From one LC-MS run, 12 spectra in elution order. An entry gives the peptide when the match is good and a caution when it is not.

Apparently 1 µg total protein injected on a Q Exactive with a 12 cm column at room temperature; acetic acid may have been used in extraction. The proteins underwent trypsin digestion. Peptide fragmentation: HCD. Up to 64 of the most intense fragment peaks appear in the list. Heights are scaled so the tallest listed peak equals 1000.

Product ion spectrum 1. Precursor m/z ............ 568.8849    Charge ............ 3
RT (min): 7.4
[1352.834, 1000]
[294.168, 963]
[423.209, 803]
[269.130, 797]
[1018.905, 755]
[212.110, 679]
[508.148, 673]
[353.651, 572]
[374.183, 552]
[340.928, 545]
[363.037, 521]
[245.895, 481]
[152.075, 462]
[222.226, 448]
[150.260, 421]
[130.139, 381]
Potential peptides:
  RHENGEDDDDMEDK: 60%
Matched peaks:
m/z 294.168: b2
m/z 423.209: b3
m/z 269.130: b4^2+
m/z 212.110: b3^2+
m/z 353.651: b6-NH3^2+

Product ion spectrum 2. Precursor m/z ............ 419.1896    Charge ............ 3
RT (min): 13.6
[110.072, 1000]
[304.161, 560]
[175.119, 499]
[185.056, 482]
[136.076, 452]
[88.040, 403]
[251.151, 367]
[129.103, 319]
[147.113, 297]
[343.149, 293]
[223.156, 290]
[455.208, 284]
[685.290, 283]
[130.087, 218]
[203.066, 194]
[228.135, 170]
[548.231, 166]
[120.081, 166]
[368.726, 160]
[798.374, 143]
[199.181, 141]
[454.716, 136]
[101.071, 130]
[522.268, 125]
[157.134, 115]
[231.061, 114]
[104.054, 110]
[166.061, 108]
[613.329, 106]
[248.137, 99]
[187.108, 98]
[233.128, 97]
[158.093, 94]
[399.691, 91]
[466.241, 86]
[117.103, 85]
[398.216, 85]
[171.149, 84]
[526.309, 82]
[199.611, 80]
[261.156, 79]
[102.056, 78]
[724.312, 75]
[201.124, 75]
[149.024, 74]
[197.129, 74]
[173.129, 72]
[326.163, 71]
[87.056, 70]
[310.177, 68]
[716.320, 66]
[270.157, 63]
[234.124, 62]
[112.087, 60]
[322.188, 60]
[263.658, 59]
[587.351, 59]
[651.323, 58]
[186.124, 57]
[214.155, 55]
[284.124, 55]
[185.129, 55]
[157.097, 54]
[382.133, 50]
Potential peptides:
  DDVQLHEDER: 99%
Matched peaks:
m/z 110.072: H immonium
m/z 304.161: y2
m/z 175.119: y1
m/z 88.040: a1
m/z 251.151: internal LH
m/z 343.149: y5^2+
m/z 223.156: internal LH-CO
m/z 455.208: y7-NH3^2+
m/z 685.290: y5
m/z 203.066: a2
m/z 228.135: internal VQ
m/z 548.231: y4
m/z 798.374: y6
m/z 454.716: y7-H2O^2+
m/z 101.071: Q immonium
m/z 231.061: b2
m/z 158.093: y1-NH3
m/z 399.691: y6^2+
m/z 102.056: E immonium
m/z 112.087: R-NH3 immonium
m/z 382.133: internal HED

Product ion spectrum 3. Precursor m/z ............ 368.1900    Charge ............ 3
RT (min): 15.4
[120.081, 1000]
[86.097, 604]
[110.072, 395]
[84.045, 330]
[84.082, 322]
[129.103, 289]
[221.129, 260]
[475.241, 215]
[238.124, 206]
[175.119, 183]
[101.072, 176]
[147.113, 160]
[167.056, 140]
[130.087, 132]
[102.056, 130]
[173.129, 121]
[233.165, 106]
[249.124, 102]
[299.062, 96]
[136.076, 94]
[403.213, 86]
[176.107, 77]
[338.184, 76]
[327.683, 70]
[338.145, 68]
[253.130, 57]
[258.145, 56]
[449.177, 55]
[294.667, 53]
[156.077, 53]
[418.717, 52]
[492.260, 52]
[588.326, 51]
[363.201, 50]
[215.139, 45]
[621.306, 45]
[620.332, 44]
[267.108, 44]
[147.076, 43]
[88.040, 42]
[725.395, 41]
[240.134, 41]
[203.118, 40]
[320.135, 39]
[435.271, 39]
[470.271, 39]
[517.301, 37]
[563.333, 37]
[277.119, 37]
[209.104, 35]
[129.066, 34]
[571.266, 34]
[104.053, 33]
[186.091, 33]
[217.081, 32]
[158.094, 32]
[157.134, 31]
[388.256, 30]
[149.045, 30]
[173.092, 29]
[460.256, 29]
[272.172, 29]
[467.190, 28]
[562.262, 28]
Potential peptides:
  TFEAHELQK: 99%
Matched peaks:
m/z 120.081: F immonium
m/z 86.097: L/I immonium
m/z 110.072: H immonium
m/z 84.045: E-H2O immonium
m/z 84.082: K-NH3 immonium
m/z 129.103: y1-H2O
m/z 221.129: a2
m/z 101.072: Q immonium
m/z 147.113: y1
m/z 130.087: y1-NH3
m/z 102.056: E immonium
m/z 249.124: b2
m/z 327.683: y5^2+
m/z 338.145: internal EAH
m/z 258.145: y2-NH3
m/z 418.717: y7-H2O^2+
m/z 363.201: y6^2+
m/z 267.108: internal HE
m/z 725.395: y6
m/z 320.135: internal EAH-H2O
m/z 517.301: y4
m/z 277.119: internal FE
m/z 209.104: internal AH
m/z 388.256: y3
m/z 467.190: internal EAHE

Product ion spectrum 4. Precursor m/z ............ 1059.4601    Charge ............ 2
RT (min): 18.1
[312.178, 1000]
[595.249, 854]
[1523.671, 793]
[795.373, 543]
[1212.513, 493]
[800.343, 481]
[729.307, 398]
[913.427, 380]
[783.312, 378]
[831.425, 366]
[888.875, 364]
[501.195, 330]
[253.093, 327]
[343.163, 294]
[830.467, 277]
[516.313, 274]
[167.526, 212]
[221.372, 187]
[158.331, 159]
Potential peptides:
  NEVHDPVDGASSDAPAEDHR: 90%
Matched peaks:
m/z 312.178: y2
m/z 595.249: b5
m/z 1523.671: y15
m/z 795.373: y7
m/z 1212.513: y12
m/z 253.093: internal HD
m/z 343.163: b3

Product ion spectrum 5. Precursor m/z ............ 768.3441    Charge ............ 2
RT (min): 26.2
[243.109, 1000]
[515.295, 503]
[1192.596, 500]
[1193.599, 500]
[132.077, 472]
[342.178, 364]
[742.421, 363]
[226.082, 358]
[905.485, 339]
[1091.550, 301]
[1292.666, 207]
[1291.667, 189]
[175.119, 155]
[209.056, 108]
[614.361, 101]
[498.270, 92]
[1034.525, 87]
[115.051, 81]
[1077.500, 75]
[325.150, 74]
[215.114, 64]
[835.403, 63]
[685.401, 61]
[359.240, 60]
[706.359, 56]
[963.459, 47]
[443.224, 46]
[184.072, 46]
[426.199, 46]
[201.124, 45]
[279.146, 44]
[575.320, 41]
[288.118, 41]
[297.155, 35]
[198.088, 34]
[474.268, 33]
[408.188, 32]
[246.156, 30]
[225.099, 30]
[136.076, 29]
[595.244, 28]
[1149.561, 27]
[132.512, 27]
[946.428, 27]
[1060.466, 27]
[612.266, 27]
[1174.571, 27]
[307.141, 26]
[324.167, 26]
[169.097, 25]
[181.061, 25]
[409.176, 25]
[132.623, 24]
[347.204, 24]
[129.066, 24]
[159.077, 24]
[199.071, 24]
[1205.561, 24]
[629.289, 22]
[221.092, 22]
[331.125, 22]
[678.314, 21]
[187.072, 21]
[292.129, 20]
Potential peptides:
  DTNQNQEMTDAIR: 90%
Matched peaks:
m/z 175.119: y1
m/z 1077.500: y9
m/z 835.403: y7
m/z 359.240: y3
m/z 706.359: y6
m/z 963.459: y8
m/z 575.320: y5
m/z 474.268: y4
m/z 946.428: y8-NH3
m/z 1060.466: y9-NH3
m/z 199.071: b2-H2O
m/z 1205.561: y10
m/z 331.125: b3

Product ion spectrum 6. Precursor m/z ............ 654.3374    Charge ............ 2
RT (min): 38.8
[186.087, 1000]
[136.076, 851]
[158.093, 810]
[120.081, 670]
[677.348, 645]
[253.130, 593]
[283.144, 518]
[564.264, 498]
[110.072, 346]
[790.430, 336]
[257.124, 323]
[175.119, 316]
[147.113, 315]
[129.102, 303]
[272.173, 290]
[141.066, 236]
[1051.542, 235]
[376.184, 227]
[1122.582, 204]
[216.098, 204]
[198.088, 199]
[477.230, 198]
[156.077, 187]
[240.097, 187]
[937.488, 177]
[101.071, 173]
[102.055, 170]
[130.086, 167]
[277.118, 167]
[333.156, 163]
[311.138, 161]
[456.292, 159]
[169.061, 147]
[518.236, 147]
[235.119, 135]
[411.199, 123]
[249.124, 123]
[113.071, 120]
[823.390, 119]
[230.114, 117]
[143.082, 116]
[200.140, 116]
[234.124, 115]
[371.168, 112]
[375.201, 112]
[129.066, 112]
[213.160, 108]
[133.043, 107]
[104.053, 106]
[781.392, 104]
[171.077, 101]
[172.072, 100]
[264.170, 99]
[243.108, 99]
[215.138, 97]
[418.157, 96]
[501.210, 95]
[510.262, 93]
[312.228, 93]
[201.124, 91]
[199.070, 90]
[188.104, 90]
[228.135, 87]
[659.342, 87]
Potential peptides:
  NAANFILSTNDK: 99%
Matched peaks:
m/z 186.087: b2
m/z 158.093: a2
m/z 120.081: F immonium
m/z 677.348: y6
m/z 564.264: y5
m/z 790.430: y7
m/z 257.124: b3
m/z 147.113: y1
m/z 129.102: y1-H2O
m/z 1051.542: y9
m/z 376.184: y3
m/z 1122.582: y10
m/z 216.098: internal TN
m/z 198.088: internal TN-H2O
m/z 477.230: y4
m/z 240.097: b3-NH3
m/z 130.086: y1-NH3
m/z 333.156: internal ANF
m/z 169.061: b2-NH3
m/z 518.236: b5
m/z 143.082: internal AA
m/z 371.168: b4
m/z 375.201: internal NFI
m/z 418.157: internal STND
m/z 501.210: b5-NH3
m/z 201.124: internal LS
m/z 188.104: internal TN-CO
m/z 659.342: y6-H2O

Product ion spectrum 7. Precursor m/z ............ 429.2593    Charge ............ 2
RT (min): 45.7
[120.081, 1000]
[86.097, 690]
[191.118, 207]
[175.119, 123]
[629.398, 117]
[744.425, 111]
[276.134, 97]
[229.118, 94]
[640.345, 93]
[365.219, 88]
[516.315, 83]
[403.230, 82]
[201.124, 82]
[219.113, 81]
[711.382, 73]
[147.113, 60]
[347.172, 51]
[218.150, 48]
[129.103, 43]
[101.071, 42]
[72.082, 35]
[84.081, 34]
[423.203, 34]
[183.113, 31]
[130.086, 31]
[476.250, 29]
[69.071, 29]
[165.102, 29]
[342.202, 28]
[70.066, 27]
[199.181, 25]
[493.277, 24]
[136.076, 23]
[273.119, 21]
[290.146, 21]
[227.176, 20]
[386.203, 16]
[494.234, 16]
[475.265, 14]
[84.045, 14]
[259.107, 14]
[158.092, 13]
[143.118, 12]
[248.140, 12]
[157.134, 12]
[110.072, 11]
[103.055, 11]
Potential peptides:
  IDLLLDR: 99%
Matched peaks:
m/z 86.097: L/I immonium
m/z 175.119: y1
m/z 629.398: y5
m/z 744.425: y6
m/z 229.118: b2
m/z 516.315: y4
m/z 403.230: y3
m/z 201.124: a2
m/z 342.202: b3
m/z 273.119: y2-NH3
m/z 290.146: y2
m/z 386.203: y3-NH3
m/z 158.092: y1-NH3

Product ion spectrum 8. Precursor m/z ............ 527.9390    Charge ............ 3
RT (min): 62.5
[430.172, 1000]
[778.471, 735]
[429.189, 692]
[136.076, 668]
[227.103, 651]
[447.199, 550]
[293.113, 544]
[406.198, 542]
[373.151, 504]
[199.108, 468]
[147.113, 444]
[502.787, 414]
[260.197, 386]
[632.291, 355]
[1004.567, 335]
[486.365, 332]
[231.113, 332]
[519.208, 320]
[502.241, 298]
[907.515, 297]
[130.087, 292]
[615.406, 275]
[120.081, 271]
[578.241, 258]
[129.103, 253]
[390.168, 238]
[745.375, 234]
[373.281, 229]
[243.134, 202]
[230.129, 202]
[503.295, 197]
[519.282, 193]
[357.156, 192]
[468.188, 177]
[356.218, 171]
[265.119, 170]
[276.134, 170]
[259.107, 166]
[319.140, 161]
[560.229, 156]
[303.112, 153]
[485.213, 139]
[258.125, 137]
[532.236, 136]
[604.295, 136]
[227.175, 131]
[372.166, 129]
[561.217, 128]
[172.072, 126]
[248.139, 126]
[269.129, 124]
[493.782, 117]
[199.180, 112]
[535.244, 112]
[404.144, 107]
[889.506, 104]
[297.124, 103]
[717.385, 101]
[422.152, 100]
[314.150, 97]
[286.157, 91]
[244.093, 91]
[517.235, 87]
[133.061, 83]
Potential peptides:
  QFNGMPEYELLIK: 99%
Matched peaks:
m/z 430.172: b4-NH3
m/z 778.471: y6
m/z 429.189: b4-H2O
m/z 136.076: Y immonium
m/z 227.103: internal PE
m/z 447.199: b4
m/z 293.113: internal EY
m/z 406.198: internal YEL
m/z 373.151: b3-NH3
m/z 199.108: internal PE-CO
m/z 147.113: y1
m/z 502.787: y8^2+
m/z 260.197: y2
m/z 632.291: internal PEYEL
m/z 1004.567: y8
m/z 486.365: y4
m/z 519.208: internal PEYE
m/z 907.515: y7
m/z 130.087: y1-NH3
m/z 615.406: y5
m/z 120.081: F immonium
m/z 578.241: b5
m/z 129.103: y1-H2O
m/z 390.168: internal PEY
m/z 745.375: internal PEYELL
m/z 373.281: y3
m/z 243.134: internal EL
m/z 519.282: internal YELL
m/z 356.218: internal ELL
m/z 265.119: internal EY-CO
m/z 276.134: b2
m/z 259.107: b2-NH3
m/z 319.140: internal FNG
m/z 560.229: b5-H2O
m/z 303.112: internal NGM
m/z 258.125: b2-H2O
m/z 227.175: internal LL
m/z 372.166: b3-H2O
m/z 561.217: b5-NH3
m/z 172.072: internal NG
m/z 248.139: a2
m/z 493.782: y8-H2O^2+
m/z 199.180: internal LL-CO
m/z 535.244: internal EYEL
m/z 889.506: y7-H2O

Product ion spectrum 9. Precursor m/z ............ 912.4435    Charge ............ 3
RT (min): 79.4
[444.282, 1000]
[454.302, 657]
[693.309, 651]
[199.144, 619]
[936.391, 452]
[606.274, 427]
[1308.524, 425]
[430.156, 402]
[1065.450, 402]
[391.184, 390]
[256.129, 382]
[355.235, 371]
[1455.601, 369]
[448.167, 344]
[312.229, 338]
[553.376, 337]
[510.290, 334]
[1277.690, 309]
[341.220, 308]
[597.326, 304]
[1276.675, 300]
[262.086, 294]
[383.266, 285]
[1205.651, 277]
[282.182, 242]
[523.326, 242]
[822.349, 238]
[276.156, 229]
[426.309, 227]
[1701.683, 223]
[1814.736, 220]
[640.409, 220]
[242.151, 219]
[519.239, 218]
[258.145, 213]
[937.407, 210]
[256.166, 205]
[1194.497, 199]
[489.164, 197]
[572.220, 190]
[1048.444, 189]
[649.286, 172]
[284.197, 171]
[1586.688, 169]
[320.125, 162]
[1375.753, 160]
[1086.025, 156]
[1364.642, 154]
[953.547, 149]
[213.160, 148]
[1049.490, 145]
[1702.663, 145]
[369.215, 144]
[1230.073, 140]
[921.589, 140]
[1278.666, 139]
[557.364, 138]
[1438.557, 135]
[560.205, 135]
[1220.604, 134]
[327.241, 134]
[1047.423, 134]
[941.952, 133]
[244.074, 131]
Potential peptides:
  VVLAAVSPALLDMFNEENESSQDEK: 99%
Matched peaks:
m/z 454.302: b5
m/z 693.309: y6
m/z 199.144: b2
m/z 936.391: y8
m/z 606.274: y5
m/z 1308.524: y11
m/z 1065.450: y9
m/z 391.184: y3
m/z 256.129: internal SPA
m/z 355.235: internal VLAA
m/z 1455.601: y12
m/z 312.229: b3
m/z 553.376: b6
m/z 510.290: internal PALLD
m/z 383.266: b4
m/z 282.182: internal PAL
m/z 822.349: y7
m/z 276.156: y2
m/z 426.309: a5
m/z 1701.683: y14
m/z 1814.736: y15
m/z 640.409: b7
m/z 242.151: internal AAV
m/z 519.239: y4
m/z 258.145: y2-H2O
m/z 256.166: internal LAA
m/z 1194.497: y10
m/z 1048.444: y18^2+
m/z 284.197: internal VLA
m/z 213.160: internal VL
m/z 369.215: internal SPAL
m/z 921.589: b10
m/z 1438.557: y12-NH3
m/z 1047.423: y9-H2O

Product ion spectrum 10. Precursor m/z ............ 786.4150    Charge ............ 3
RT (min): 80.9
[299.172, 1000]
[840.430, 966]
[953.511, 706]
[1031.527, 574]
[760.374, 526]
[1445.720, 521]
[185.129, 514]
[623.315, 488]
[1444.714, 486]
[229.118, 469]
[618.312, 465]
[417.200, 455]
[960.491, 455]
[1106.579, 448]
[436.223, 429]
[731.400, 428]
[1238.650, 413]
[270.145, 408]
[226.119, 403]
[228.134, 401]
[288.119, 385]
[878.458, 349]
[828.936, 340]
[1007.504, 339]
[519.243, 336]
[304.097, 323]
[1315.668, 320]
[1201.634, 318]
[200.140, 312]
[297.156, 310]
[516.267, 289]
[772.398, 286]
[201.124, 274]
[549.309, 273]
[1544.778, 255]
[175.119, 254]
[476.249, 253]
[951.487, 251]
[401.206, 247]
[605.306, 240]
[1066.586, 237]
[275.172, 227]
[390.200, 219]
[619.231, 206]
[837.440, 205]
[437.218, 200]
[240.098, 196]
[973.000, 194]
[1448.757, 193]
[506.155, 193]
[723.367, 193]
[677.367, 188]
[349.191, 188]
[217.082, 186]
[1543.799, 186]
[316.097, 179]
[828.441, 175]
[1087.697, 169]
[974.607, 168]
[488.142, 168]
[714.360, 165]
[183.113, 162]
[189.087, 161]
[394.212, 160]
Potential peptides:
  TSVEVPAPQAGTIVEFLVEDGAK: 99%
Matched peaks:
m/z 618.312: y6
m/z 417.200: b4
m/z 1106.579: y10
m/z 731.400: y7
m/z 270.145: b3-H2O
m/z 878.458: y8
m/z 828.936: y16-NH3^2+
m/z 1007.504: y9
m/z 519.243: y5
m/z 1201.634: y11-H2O
m/z 200.140: y2-H2O
m/z 297.156: internal APQ
m/z 516.267: b5
m/z 201.124: y2-NH3
m/z 275.172: y3
m/z 390.200: y4
m/z 837.440: y16^2+
m/z 1448.757: y14
m/z 828.441: y16-H2O^2+
m/z 714.360: y7-NH3
m/z 189.087: b2
m/z 394.212: internal PAPQ
Another precursor seems to contribute: AINLSEALVENGLASLHFTAER, charge 3, m/z 785.75; its peaks: y1 175.119, b2 185.129, b3 299.172, y4 476.249, y5 623.315, y6 760.374, y8 960.491, y9 1031.527, y13 1444.714, y14 1543.799

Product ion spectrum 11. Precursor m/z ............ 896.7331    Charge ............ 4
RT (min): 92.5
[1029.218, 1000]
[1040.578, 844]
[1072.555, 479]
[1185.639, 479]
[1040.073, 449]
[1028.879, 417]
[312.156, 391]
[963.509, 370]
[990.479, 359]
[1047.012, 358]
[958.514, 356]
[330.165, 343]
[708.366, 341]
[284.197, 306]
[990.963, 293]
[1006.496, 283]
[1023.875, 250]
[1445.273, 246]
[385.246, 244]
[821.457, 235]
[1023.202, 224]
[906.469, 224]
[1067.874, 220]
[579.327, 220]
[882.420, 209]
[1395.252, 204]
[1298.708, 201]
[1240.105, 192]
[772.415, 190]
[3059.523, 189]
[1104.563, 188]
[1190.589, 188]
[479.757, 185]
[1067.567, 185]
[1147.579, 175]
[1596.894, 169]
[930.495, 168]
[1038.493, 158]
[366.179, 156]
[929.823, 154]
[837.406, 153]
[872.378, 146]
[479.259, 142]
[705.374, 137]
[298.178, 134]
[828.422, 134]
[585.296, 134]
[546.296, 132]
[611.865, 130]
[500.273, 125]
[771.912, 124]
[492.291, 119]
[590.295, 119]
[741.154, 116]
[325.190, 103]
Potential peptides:
  AVLTDPVTATDNGLHPASGAVGQLILNHIESFLGR: 90%
Matched peaks:
m/z 1029.218: y30^3+ iso1
m/z 1040.578: y20^2+ iso1
m/z 1072.555: y9
m/z 1185.639: y10
m/z 1040.073: y20^2+
m/z 1028.879: y30^3+
m/z 312.156: internal DPV
m/z 963.509: y28^3+
m/z 958.514: y8
m/z 330.165: internal LTD
m/z 708.366: y6
m/z 284.197: b3
m/z 385.246: b4
m/z 821.457: y7
m/z 579.327: y5
m/z 1298.708: y11
m/z 479.757: y8^2+
m/z 1596.894: y14
m/z 929.823: y27^3+
m/z 298.178: internal PVT
m/z 828.422: b17-H2O^2+
m/z 500.273: b5
m/z 492.291: y4

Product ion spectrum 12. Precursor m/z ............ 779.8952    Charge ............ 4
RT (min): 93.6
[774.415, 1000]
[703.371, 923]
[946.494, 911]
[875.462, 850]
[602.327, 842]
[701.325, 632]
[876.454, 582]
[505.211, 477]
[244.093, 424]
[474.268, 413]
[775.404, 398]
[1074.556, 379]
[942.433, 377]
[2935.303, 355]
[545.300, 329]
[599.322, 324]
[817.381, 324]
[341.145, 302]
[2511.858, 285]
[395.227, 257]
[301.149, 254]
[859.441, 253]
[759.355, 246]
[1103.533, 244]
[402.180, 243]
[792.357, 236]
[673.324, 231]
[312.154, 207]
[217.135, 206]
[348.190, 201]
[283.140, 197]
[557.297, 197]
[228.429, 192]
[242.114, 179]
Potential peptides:
  FNNEPVPGSPFLC(+57.02)QLVATAQATATGAGLER: 90%
Matched peaks:
m/z 774.415: y8
m/z 703.371: y7
m/z 946.494: y10
m/z 875.462: y9
m/z 602.327: y6
m/z 701.325: b6
m/z 505.211: b4
m/z 244.093: internal NE
m/z 474.268: y4
m/z 775.404: p-H2O^4+
m/z 1074.556: y11
m/z 942.433: b9
m/z 545.300: y5
m/z 599.322: internal PGSPFL
m/z 341.145: internal NEP
m/z 301.149: internal TAQ
m/z 402.180: internal LC(+57.02)Q
m/z 283.140: internal TAQ-H2O
m/z 242.114: internal PGS